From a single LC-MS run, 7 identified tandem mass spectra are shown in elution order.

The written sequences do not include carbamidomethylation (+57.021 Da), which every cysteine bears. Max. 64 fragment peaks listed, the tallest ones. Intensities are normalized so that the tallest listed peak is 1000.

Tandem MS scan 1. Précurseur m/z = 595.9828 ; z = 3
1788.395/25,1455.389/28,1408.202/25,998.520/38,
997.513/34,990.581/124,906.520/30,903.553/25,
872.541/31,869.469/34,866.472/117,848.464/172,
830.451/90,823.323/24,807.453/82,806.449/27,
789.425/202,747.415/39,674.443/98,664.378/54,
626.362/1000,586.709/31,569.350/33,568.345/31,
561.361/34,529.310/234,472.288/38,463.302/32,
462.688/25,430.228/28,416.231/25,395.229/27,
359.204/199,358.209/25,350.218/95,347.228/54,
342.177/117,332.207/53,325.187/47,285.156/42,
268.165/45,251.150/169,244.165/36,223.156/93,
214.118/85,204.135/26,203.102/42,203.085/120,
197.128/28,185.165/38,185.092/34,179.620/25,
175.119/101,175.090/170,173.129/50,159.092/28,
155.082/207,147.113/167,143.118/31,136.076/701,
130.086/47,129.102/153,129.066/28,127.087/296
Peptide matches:
* HIVLSGGTTMYPGLPSR: 99%
PTMs: none | Neutral mass: 1784.927 Da
What each peak is:
1788.395/25 unassigned,1455.389/28 unassigned,1408.202/25 unassigned,998.520/38 b10 iso1,
997.513/34 b10,990.581/124 unassigned,906.520/30 unassigned,903.553/25 unassigned,
872.541/31 unassigned,869.469/34 unassigned,866.472/117 b9,848.464/172 b9-18,
830.451/90 unassigned,823.323/24 unassigned,807.453/82 unassigned,806.449/27 unassigned,
789.425/202 y7,747.415/39 b8-18,674.443/98 unassigned,664.378/54 b7,
626.362/1000 y6,586.709/31 unassigned,569.350/33 unassigned,568.345/31 unassigned,
561.361/34 unassigned,529.310/234 y5,472.288/38 y4,463.302/32 b4,
462.688/25 unassigned,430.228/28 unassigned,416.231/25 unassigned,395.229/27 unassigned,
359.204/199 y3,358.209/25 unassigned,350.218/95 b3,347.228/54 unassigned,
342.177/117 y3-17,332.207/53 b3-18,325.187/47 unassigned,285.156/42 unassigned,
268.165/45 internal PGL,251.150/169 b2,244.165/36 unassigned,223.156/93 a2,
214.118/85 unassigned,204.135/26 unassigned,203.102/42 internal TT,203.085/120 unassigned,
197.128/28 unassigned,185.165/38 unassigned,185.092/34 internal PS,179.620/25 unassigned,
175.119/101 y1,175.090/170 unassigned,173.129/50 unassigned,159.092/28 unassigned,
155.082/207 internal PG,147.113/167 unassigned,143.118/31 unassigned,136.076/701 imm Y,
130.086/47 unassigned,129.102/153 unassigned,129.066/28 unassigned,127.087/296 internal PG-28
Likely interfering peptide: AMSTQLITSIK (2+, m/z 596.83): y1 147.113, b2 203.085, y3 347.228, y5 561.361, y6 674.443, y8 903.553, y9 990.581

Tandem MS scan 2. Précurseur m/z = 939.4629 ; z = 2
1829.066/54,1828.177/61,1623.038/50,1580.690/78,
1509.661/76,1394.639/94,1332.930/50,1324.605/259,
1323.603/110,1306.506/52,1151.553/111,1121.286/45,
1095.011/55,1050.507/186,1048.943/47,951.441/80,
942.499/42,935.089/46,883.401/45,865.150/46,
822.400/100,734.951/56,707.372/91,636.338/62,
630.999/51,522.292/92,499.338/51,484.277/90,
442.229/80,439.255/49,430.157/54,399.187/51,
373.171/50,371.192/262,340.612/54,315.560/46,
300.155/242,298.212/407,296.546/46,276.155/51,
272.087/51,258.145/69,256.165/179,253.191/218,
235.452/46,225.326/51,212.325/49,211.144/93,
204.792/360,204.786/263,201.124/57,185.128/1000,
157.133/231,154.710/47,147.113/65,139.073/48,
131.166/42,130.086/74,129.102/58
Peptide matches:
* LALADAGDTVEDANFVEK: 99%
PTMs: none | Neutral mass: 1876.911 Da
What each peak is:
1829.066/54 unassigned,1828.177/61 unassigned,1623.038/50 unassigned,1580.690/78 y15,
1509.661/76 y14,1394.639/94 y13,1332.930/50 unassigned,1324.605/259 unassigned,
1323.603/110 y12,1306.506/52 unassigned,1151.553/111 y10,1121.286/45 unassigned,
1095.011/55 unassigned,1050.507/186 y9,1048.943/47 unassigned,951.441/80 y8,
942.499/42 unassigned,935.089/46 unassigned,883.401/45 unassigned,865.150/46 unassigned,
822.400/100 y7,734.951/56 unassigned,707.372/91 y6,636.338/62 y5,
630.999/51 unassigned,522.292/92 y4,499.338/51 unassigned,484.277/90 b5,
442.229/80 unassigned,439.255/49 unassigned,430.157/54 internal EDAN,399.187/51 unassigned,
373.171/50 internal GDTV,371.192/262 internal ALAD,340.612/54 unassigned,315.560/46 unassigned,
300.155/242 internal LAD,298.212/407 b3,296.546/46 unassigned,276.155/51 y2,
272.087/51 unassigned,258.145/69 y2-18,256.165/179 internal ALA,253.191/218 unassigned,
235.452/46 unassigned,225.326/51 unassigned,212.325/49 unassigned,211.144/93 unassigned,
204.792/360 unassigned,204.786/263 unassigned,201.124/57 internal TV,185.128/1000 b2,
157.133/231 a2,154.710/47 unassigned,147.113/65 y1,139.073/48 unassigned,
131.166/42 unassigned,130.086/74 y1-17,129.102/58 y1-18

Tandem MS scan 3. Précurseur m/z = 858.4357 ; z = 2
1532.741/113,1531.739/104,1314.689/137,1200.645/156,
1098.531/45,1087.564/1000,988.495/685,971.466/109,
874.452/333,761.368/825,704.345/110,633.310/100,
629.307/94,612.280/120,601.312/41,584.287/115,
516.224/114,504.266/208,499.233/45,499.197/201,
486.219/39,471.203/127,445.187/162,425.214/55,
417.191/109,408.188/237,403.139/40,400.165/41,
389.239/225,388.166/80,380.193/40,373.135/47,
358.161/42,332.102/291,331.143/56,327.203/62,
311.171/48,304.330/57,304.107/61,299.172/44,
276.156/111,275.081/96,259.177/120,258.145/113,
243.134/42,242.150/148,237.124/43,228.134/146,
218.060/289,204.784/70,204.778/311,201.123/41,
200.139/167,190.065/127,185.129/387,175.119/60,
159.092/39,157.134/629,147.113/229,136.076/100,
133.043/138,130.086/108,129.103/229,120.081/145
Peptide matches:
* AIGCNIVNIGAEDLEK: 99%
PTMs: only the fixed ones | Neutral mass: 1714.857 Da
What each peak is:
1532.741/113 y14 iso1,1531.739/104 y14,1314.689/137 y12,1200.645/156 y11,
1098.531/45 unassigned,1087.564/1000 y10,988.495/685 y9,971.466/109 y9-17,
874.452/333 y8,761.368/825 y7,704.345/110 y6,633.310/100 y5,
629.307/94 b6,612.280/120 b6-17,601.312/41 a6,584.287/115 unassigned,
516.224/114 b5,504.266/208 y4,499.233/45 unassigned,499.197/201 b5-17,
486.219/39 unassigned,471.203/127 unassigned,445.187/162 internal IGCN,425.214/55 unassigned,
417.191/109 unassigned,408.188/237 unassigned,403.139/40 unassigned,400.165/41 unassigned,
389.239/225 y3,388.166/80 internal CNI,380.193/40 unassigned,373.135/47 internal GAED,
358.161/42 internal EDL,332.102/291 internal GCN,331.143/56 internal IGC,327.203/62 internal NIV,
311.171/48 unassigned,304.330/57 unassigned,304.107/61 unassigned,299.172/44 unassigned,
276.156/111 y2,275.081/96 internal CN,259.177/120 unassigned,258.145/113 y2-18,
243.134/42 internal LE,242.150/148 b3,237.124/43 unassigned,228.134/146 internal NI,
218.060/289 internal GC,204.784/70 unassigned,204.778/311 unassigned,201.123/41 unassigned,
200.139/167 internal NI-28,190.065/127 internal GC-28,185.129/387 b2,175.119/60 unassigned,
159.092/39 unassigned,157.134/629 a2,147.113/229 y1,136.076/100 unassigned,
133.043/138 imm C(cam),130.086/108 y1-17,129.103/229 y1-18,120.081/145 unassigned

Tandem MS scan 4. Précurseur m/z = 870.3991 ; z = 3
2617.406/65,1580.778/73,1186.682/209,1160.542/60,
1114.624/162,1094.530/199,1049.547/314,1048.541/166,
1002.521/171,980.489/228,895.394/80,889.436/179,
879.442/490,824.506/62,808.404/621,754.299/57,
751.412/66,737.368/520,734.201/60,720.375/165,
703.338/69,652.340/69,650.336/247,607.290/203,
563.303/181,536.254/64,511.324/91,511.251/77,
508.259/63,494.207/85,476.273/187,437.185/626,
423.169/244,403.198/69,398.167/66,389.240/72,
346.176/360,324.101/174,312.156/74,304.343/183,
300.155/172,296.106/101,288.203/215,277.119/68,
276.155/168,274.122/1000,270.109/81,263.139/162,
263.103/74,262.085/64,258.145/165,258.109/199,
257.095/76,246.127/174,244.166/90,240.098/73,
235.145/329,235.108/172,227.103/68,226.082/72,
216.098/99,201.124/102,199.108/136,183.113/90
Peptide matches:
* LCYVALDFEQEM[+15.9949]NTAASSSSLEK: 99%
PTMs: oxidation on M12 | Neutral mass: 2608.175 Da
What each peak is:
2617.406/65 unassigned,1580.778/73 unassigned,1186.682/209 unassigned,1160.542/60 unassigned,
1114.624/162 unassigned,1094.530/199 y11,1049.547/314 unassigned,1048.541/166 unassigned,
1002.521/171 unassigned,980.489/228 y10,895.394/80 unassigned,889.436/179 unassigned,
879.442/490 y9,824.506/62 unassigned,808.404/621 y8,754.299/57 unassigned,
751.412/66 unassigned,737.368/520 y7,734.201/60 unassigned,720.375/165 b6,
703.338/69 unassigned,652.340/69 unassigned,650.336/247 y6,607.290/203 b5,
563.303/181 y5,536.254/64 b4,511.324/91 unassigned,511.251/77 unassigned,
508.259/63 a4,494.207/85 internal CYVA,476.273/187 y4,437.185/626 b3,
423.169/244 internal CYV,403.198/69 unassigned,398.167/66 unassigned,389.240/72 y3,
346.176/360 unassigned,324.101/174 internal CY,312.156/74 unassigned,304.343/183 unassigned,
300.155/172 internal ALD,296.106/101 internal CY-28,288.203/215 unassigned,277.119/68 internal FE,
276.155/168 y2,274.122/1000 b2,270.109/81 unassigned,263.139/162 internal YV,
263.103/74 internal DF,262.085/64 internal M[+15.9949]N,258.145/165 y2-18,258.109/199 internal EQ,
257.095/76 unassigned,246.127/174 a2,244.166/90 unassigned,240.098/73 internal EQ-18,
235.145/329 internal YV-28,235.108/172 internal DF-28,227.103/68 unassigned,226.082/72 unassigned,
216.098/99 internal NT,201.124/102 internal SL,199.108/136 unassigned,183.113/90 internal SL-18

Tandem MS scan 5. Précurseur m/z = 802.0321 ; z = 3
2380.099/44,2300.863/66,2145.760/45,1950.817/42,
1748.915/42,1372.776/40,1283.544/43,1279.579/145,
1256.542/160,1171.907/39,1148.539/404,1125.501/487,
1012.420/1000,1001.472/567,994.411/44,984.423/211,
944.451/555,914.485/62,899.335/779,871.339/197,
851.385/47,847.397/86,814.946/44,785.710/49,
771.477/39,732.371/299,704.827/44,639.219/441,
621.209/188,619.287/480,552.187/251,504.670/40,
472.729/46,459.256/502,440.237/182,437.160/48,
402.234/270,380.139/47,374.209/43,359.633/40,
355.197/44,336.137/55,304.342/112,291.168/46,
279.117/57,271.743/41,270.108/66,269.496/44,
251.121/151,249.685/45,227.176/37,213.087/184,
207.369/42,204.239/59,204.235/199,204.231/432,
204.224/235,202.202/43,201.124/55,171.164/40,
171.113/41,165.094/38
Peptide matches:
* [-17.0265]-QMHGDSPYLIMFGPDICGPGTK: 99%
PTMs: cyclisation to pyroglutamate on the N-terminus | Neutral mass: 2403.074 Da
What each peak is:
2380.099/44 unassigned,2300.863/66 unassigned,2145.760/45 unassigned,1950.817/42 unassigned,
1748.915/42 unassigned,1372.776/40 unassigned,1283.544/43 unassigned,1279.579/145 y12,
1256.542/160 b11,1171.907/39 unassigned,1148.539/404 y11,1125.501/487 b10,
1012.420/1000 b9,1001.472/567 y10,994.411/44 b9-18,984.423/211 a9,
944.451/555 y9,914.485/62 unassigned,899.335/779 b8,871.339/197 a8,
851.385/47 unassigned,847.397/86 y8,814.946/44 unassigned,785.710/49 unassigned,
771.477/39 unassigned,732.371/299 y7,704.827/44 unassigned,639.219/441 b6,
621.209/188 b6-18,619.287/480 y6,552.187/251 b5,504.670/40 unassigned,
472.729/46 y9^2,459.256/502 y5,440.237/182 unassigned,437.160/48 b4,
402.234/270 y4,380.139/47 b3,374.209/43 internal PYL,359.633/40 b7-18^2,
355.197/44 unassigned,336.137/55 internal MFG,304.342/112 unassigned,291.168/46 unassigned,
279.117/57 internal MF,271.743/41 unassigned,270.108/66 internal GPD,269.496/44 unassigned,
251.121/151 internal MF-28,249.685/45 unassigned,227.176/37 internal LI,213.087/184 internal PD,
207.369/42 unassigned,204.239/59 unassigned,204.235/199 unassigned,204.231/432 unassigned,
204.224/235 unassigned,202.202/43 unassigned,201.124/55 unassigned,171.164/40 unassigned,
171.113/41 unassigned,165.094/38 unassigned

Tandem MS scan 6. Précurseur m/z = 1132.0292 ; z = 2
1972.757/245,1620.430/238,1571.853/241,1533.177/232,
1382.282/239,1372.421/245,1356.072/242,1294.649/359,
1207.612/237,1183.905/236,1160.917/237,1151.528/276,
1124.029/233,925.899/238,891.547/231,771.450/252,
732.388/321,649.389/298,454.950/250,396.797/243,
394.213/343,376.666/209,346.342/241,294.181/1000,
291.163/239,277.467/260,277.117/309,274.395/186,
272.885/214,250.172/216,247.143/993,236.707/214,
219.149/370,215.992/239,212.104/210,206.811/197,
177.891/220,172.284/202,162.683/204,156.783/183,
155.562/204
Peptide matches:
* FVFEGMEESGSEGLDELIFK: 90%
PTMs: none | Neutral mass: 2262.044 Da
What each peak is:
1972.757/245 unassigned,1620.430/238 unassigned,1571.853/241 unassigned,1533.177/232 unassigned,
1382.282/239 unassigned,1372.421/245 unassigned,1356.072/242 unassigned,1294.649/359 y12,
1207.612/237 y11,1183.905/236 unassigned,1160.917/237 unassigned,1151.528/276 unassigned,
1124.029/233 unassigned,925.899/238 unassigned,891.547/231 unassigned,771.450/252 unassigned,
732.388/321 unassigned,649.389/298 y5,454.950/250 unassigned,396.797/243 unassigned,
394.213/343 b3,376.666/209 unassigned,346.342/241 unassigned,294.181/1000 y2,
291.163/239 unassigned,277.467/260 unassigned,277.117/309 unassigned,274.395/186 unassigned,
272.885/214 unassigned,250.172/216 unassigned,247.143/993 b2,236.707/214 unassigned,
219.149/370 a2,215.992/239 unassigned,212.104/210 unassigned,206.811/197 unassigned,
177.891/220 unassigned,172.284/202 unassigned,162.683/204 unassigned,156.783/183 unassigned,
155.562/204 unassigned

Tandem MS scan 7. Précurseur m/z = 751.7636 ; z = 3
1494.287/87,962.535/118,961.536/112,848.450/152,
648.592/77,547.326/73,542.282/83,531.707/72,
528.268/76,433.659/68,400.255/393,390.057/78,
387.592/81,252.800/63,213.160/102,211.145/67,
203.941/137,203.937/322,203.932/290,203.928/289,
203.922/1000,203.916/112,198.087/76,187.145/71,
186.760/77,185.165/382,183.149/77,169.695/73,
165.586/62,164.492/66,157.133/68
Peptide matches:
* LVAEDIPLLQSLLSDVFPGVK: 90%
PTMs: none | Neutral mass: 2252.269 Da
What each peak is:
1494.287/87 unassigned,962.535/118 y9 iso1,961.536/112 y9,848.450/152 y8,
648.592/77 unassigned,547.326/73 y5,542.282/83 unassigned,531.707/72 unassigned,
528.268/76 b5,433.659/68 unassigned,400.255/393 y4,390.057/78 unassigned,
387.592/81 unassigned,252.800/63 unassigned,213.160/102 b2,211.145/67 unassigned,
203.941/137 unassigned,203.937/322 unassigned,203.932/290 unassigned,203.928/289 unassigned,
203.922/1000 unassigned,203.916/112 unassigned,198.087/76 unassigned,187.145/71 unassigned,
186.760/77 unassigned,185.165/382 a2,183.149/77 unassigned,169.695/73 unassigned,
165.586/62 unassigned,164.492/66 unassigned,157.133/68 unassigned

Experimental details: Digestion protease: trypsin. Analysis was carried out on Q Exactive.